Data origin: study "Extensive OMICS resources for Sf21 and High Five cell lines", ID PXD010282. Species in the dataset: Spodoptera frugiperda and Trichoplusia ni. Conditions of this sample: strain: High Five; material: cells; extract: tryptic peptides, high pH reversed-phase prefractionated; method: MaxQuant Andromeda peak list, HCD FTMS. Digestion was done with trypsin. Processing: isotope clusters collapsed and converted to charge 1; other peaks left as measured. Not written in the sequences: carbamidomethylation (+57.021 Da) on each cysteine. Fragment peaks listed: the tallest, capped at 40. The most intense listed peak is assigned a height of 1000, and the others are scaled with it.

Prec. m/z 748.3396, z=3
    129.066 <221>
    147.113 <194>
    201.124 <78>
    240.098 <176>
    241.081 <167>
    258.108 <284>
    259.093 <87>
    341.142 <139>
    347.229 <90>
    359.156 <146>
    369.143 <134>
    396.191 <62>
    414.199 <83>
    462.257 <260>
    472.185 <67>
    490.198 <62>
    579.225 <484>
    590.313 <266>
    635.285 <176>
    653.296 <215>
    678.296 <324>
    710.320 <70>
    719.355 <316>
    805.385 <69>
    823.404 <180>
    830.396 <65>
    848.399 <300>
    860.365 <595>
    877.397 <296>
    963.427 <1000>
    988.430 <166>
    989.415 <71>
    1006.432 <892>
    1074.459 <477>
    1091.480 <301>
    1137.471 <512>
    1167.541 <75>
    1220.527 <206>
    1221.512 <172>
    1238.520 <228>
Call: LSM[Oxidation]FSALGAEEQDEEQDTVK (confidence 99%)
Mods: oxidation on M3
Calculated monoisotopic mass: 2241.9947 Da
Cleavages seen: 12 of 19
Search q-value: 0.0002
Observed mass: 2241.997 Da
Fragment annotation: 129.066 int. GA; 147.113 y1; 201.124 b2; 240.098 int. EQ-H2O; 241.081 int. EE-H2O; 258.108 int. EQ; 259.093 int. EE; 347.229 y3; 462.257 y4; 590.313 y5; 635.285 b6-H2O; 653.296 b6; 719.355 y6; 805.385 b8-H2O; 823.404 b8; 830.396 y7-H2O; 848.399 y7; 963.427 y8; 1074.459 y9-NH3; 1091.480 y9; 1220.527 y10